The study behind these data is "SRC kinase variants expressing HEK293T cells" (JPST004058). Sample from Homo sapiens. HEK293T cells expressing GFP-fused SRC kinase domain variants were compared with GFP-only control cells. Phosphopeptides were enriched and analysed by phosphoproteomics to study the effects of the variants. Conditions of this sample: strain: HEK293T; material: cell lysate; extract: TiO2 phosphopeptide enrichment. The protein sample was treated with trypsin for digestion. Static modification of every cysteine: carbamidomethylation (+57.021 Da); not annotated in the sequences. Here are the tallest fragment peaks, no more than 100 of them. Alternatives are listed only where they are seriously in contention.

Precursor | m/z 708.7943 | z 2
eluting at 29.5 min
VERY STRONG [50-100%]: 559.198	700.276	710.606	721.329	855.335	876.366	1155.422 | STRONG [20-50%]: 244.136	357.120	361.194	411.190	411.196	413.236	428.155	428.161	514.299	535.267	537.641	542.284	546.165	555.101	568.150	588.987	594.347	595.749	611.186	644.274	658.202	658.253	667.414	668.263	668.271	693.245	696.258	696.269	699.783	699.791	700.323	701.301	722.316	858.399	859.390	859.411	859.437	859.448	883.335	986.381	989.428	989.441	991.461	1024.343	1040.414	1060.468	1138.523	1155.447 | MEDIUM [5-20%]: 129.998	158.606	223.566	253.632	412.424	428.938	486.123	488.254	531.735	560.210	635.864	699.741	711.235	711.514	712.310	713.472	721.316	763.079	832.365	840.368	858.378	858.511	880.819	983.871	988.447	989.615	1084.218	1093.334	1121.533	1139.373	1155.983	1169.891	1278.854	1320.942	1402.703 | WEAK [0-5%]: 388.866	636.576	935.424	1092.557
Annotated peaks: y6 (721.329) | y7 (858.378) | y8 (989.428) | y9 (1060.468) | b2 (357.120) | b3 (428.161) | b4 (559.198) | b5 (696.258) | b8 (1040.414) | b9 (1155.422) | y2-H2O (244.136) | y7-H2O (840.368) | a5 (668.263) | parent-H2O 2+ (699.791) | parent-NH3 2+ (700.276)
Sequence: IY[+79.9663]AMHWGTDSR, 99%
PTMs: phosphorylation on Y2; Formula: C59H86N17O20PS; Calculated monoisotopic mass: 1415.5693 Da; Precursor error: +3.3 ppm; Explained intensity: 26%